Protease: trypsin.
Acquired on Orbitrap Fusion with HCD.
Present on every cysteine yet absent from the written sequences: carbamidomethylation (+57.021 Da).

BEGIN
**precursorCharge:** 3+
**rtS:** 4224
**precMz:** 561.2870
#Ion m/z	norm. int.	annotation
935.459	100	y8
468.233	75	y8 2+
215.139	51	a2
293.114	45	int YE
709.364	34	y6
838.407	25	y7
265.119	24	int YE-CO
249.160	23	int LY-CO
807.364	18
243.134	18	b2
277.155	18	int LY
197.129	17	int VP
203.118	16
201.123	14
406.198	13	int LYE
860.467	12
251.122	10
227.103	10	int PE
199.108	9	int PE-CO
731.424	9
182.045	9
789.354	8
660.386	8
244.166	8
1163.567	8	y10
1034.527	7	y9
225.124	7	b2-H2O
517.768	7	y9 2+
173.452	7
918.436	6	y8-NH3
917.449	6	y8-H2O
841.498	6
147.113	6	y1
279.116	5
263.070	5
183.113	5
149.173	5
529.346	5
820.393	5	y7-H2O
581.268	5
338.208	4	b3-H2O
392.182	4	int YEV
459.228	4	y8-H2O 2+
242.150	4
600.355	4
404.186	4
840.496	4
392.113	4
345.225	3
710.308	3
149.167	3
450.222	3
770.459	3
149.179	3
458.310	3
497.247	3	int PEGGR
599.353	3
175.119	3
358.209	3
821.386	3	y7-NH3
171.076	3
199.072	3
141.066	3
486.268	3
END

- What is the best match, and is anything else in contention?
  ELLYEVPEGGRYEK
Assignment confidence: almost certain, 99%
Probable second peptide in the scan: FMAAVLQNPK (2+, m/z 559.81): 244.166: y2, 279.116: b2, 358.209: y3, 486.268: y4, 599.353: y5, 840.496: y8